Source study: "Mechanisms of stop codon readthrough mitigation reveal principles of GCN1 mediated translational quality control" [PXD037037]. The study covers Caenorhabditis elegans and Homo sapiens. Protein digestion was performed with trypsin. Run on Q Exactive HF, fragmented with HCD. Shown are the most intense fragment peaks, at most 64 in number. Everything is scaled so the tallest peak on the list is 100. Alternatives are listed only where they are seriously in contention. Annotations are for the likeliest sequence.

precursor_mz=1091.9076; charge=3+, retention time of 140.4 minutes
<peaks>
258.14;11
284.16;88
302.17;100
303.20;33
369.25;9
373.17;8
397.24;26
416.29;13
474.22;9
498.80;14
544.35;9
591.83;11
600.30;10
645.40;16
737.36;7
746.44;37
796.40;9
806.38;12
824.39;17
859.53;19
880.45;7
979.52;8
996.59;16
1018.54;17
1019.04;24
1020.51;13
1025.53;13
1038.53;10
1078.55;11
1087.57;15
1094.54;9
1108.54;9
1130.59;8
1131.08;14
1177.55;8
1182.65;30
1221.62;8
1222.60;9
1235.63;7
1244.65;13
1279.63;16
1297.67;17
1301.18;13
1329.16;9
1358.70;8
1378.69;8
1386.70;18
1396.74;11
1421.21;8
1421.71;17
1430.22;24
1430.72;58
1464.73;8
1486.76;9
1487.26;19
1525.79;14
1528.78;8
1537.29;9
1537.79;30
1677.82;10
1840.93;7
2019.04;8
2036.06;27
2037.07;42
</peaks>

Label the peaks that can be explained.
{"302.17": "b3+", "284.16": "b3-H2O+", "1430.72": "y27++ isotope", "2037.07": "y19+ isotope", "746.44": "y7+", "303.20": "y3+", "1537.79": "y29++ isotope", "1182.65": "y11+", "2036.06": "y19+", "397.24": "b4-H2O+", "1430.22": "y27++", "1019.04": "y19++ isotope", "1487.26": "y28++ isotope", "859.53": "y8+", "1386.70": "y26++", "1297.67": "y12+", "1018.54": "y19++", "1421.71": "y27-NH3++", "996.59": "y9+", "645.40": "y6+", "1131.08": "y21++ isotope", "498.80": "y9++", "1525.79": "y14+", "416.29": "y4+", "1078.55": "y20-NH3++", "591.83": "y11++", "1396.74": "y13+", "258.14": "int. ISG", "1486.76": "y28++", "544.35": "y5+", "1537.29": "y29++", "1528.78": "y29-NH3++", "1221.62": "b12-NH3+", "1130.59": "y21++", "1421.21": "b27-NH3++", "2019.04": "y19-NH3+", "373.17": "int. ISGD", "1235.63": "y23-NH3++"}

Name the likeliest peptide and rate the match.
TVTISGDLNLSHPVNSIEVDGEHITTQIVGK, probability 0.99

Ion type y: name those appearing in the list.
y3, y4, y5, y6, y7, y8, y9, y11, y12, y13, y14, y19, y21, y26, y27, y28 and y29.

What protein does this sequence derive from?
Propionyl-CoA carboxylase alpha chain, mitochondrial (pcca-1, Q19842, Caenorhabditis elegans), residues 586 to 616.

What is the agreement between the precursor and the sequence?
+3.7 ppm, based on a calculated m/z of 1091.9036.